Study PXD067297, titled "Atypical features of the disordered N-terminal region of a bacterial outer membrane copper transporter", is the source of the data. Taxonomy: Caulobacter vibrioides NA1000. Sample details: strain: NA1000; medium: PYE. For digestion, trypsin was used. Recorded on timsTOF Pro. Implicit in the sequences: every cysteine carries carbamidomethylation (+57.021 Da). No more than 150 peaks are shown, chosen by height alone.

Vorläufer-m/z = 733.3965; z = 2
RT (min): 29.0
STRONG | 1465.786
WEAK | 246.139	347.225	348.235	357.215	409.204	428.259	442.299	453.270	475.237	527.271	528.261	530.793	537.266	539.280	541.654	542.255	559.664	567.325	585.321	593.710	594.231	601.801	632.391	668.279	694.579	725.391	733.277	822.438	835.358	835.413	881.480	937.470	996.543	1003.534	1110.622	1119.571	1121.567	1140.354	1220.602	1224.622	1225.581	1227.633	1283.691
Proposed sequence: KLDLDYSNAVTVK
Assignment confidence: high
Molecular formula: C65H108N16O22; Precursor error: -2.7 ppm; Explained intensity: 70%; Taxon: Caulobacter vibrioides; Peptide ends: one end was not made by the enzyme
Peak labels: 1465.786: precursor+ | 357.215: b3+ | 1119.571: b10+ | 475.237: b8++ | 601.801: b11-H2O++ | 835.413: b7+ | 585.321: b5+ | 409.204: b7-H2O++ | 347.225: y3+ | 453.270: b4-NH3+ | 1224.622: y11+ | 1220.602: b11+ | 881.480: y8+ | 567.325: b5-H2O+